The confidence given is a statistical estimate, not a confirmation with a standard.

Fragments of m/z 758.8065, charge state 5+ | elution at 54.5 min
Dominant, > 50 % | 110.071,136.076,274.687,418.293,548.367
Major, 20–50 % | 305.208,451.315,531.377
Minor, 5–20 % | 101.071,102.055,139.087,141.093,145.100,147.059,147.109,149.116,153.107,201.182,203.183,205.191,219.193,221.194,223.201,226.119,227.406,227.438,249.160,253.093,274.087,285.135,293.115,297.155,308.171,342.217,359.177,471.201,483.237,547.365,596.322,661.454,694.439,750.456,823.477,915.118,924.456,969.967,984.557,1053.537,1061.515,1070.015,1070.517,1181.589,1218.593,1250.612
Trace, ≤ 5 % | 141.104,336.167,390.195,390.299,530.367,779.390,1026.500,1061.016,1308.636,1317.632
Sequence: (itraq8)-IIYEDDQC(pam)LAFHDISPQAPTHFLVIPK(itraq8) 35%
Annotation:
y2: 548.37
y2 2+: 274.69
b1: 418.29
imm(H): 110.07
imm(Y): 136.08
b2: 531.38
y1: 451.32
intact tag: 305.21
b15 2+ 13C: 1070.52
b3: 694.44
imm(E): 102.06
b7: 1181.59
internal PQ: 226.12
b6: 1053.54
b15-H2O 2+ 13C: 1061.52
b15 2+: 1070.02
b4: 823.48
y3: 661.45
imm(Q): 101.07
internal PQA: 297.16
internal HD: 253.09
b15-H2O 2+: 1061.02
a1: 390.30
b20-NH3 2+: 1308.64
internal PTH: 336.17
b14 2+: 1026.50

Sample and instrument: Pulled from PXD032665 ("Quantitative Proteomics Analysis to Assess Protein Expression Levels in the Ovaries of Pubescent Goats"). The material is from Capra hircus. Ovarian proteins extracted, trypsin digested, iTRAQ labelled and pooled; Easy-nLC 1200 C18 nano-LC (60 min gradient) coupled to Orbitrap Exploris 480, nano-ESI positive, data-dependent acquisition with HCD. Experimental condition: strain: Anhui white goat; material: ovary; itraq mix: prepubertal and pubertal ovaries. The proteins underwent trypsin digestion.